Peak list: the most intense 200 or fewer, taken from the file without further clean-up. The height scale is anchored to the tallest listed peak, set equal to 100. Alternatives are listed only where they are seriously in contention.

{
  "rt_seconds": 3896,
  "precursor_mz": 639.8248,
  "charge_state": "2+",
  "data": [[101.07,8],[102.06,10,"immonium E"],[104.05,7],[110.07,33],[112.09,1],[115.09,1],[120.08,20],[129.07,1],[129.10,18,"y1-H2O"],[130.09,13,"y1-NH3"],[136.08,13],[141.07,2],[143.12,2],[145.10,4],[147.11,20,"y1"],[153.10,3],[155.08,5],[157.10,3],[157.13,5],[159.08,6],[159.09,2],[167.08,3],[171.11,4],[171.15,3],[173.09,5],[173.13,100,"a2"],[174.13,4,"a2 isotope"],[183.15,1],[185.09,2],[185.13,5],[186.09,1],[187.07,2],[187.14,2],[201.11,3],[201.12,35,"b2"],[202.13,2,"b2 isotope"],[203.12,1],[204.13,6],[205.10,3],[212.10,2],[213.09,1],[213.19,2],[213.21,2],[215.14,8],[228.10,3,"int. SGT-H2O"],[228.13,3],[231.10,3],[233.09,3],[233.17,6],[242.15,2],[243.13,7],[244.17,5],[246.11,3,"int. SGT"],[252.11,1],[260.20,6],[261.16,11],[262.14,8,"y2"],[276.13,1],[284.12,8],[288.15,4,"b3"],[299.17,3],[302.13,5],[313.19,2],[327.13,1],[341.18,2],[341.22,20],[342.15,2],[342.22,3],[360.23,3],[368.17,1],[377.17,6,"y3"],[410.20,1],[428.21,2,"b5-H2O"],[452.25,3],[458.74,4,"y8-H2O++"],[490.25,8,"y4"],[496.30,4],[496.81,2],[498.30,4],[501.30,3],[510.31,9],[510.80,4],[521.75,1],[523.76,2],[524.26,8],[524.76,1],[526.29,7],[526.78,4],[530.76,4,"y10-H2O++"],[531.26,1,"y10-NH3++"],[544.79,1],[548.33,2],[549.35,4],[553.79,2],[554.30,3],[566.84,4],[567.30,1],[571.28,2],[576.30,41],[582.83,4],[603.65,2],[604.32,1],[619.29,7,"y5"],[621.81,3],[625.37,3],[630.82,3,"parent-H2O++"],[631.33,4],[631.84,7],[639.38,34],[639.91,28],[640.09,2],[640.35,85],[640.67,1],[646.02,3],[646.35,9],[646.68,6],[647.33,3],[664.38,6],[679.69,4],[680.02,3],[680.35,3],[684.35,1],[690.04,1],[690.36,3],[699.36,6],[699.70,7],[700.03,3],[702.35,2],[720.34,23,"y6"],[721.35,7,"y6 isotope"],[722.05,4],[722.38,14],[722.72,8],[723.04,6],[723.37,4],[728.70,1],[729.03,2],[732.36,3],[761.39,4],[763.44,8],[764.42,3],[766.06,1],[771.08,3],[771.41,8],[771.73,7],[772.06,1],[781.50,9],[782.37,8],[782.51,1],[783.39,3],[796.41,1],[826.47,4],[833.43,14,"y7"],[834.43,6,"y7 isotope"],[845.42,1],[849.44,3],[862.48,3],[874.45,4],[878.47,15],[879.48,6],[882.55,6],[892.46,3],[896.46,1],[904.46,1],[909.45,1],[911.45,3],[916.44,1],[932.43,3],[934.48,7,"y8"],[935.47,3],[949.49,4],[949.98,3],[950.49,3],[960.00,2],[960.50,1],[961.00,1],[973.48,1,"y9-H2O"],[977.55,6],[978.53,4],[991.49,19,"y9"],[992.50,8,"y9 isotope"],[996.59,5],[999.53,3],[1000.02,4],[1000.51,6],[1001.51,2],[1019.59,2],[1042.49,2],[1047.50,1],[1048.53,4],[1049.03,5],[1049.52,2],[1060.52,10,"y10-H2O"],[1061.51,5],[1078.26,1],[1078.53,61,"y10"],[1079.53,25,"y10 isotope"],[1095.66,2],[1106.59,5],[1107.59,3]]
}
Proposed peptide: SLSGTLTELDDK (0.99)
Modifications: none | Chemical formula: C53H91N13O23 | Share of listed intensity explained: 34% | From protein: Dystonin (Dst, Q91ZU6) | Organism: Mus musculus | Observed mass: 1277.635 Da | Residues whose order the peaks leave open: S1-L2

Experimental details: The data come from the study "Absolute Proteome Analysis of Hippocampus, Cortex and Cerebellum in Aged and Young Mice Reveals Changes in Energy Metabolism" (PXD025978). This one is from Mus musculus. Experimental condition: strain: C57BL/10J; extract: SDS lysate, MED FASP LysC and trypsin digest. Cleavage enzyme: trypsin. Tandem mass spectra were obtained on Q Exactive HF by means of HCD fragmentation.